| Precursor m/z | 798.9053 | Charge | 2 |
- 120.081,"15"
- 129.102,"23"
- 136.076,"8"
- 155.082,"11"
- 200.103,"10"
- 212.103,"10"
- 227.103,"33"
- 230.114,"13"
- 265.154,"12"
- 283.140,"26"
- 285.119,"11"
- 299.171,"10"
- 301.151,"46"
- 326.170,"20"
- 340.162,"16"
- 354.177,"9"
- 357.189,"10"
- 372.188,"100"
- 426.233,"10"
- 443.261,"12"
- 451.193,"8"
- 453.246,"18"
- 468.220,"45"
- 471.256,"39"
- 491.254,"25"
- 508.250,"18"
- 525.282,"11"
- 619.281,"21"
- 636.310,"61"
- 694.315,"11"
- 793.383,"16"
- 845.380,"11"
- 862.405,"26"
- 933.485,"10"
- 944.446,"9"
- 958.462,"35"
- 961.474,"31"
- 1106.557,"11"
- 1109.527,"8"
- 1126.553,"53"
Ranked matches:
1. ATQAVPAPNQQPEVF (confidence 0.90)
Molecular formula: C71H109N19O23
Theoretical neutral mass: 1595.7944 Da
Matched intensity: 80%
Cleavages seen: 6 of 14
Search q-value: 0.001
Protein: Aldehyde dehydrogenase, mitochondrial (ALDH2, P05091)
Position in protein: 21-35
Protein's organism: Homo sapiens
Observed mass: 1595.796 Da
Order not fixed by the main ion series: A1-Q3, P6-A7, P8-Q11, P12-E13, V14-F15
Ion assignments:
120.081,immonium F
155.082,b2-H2O
200.103,internal-QA
212.103,internal-PN
227.103,internal-PE
230.114,internal-TQ
265.154,y2
283.140,b3-H2O
299.171,internal-QAV
301.151,b3
326.170,internal-PEV
340.162,internal-PNQ
354.177,b4-H2O
372.188,b4
443.261,a5
453.246,b5-H2O
468.220,internal-PNQQ
471.256,b5
491.254,y4
508.250,internal-PAPNQ
636.310,internal-PAPNQQ
694.315,internal-PNQQPE
958.462,y8
961.474,b10-NH3
1106.557,b11
1109.527,y10-NH3
1126.553,y10

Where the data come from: Sample species: Homo sapiens. Sample conditions: extract: HLA-I bound peptides (immunoprecipitation). Protease: none. Tandem mass spectra were obtained on Orbitrap Fusion Lumos by means of HCD fragmentation.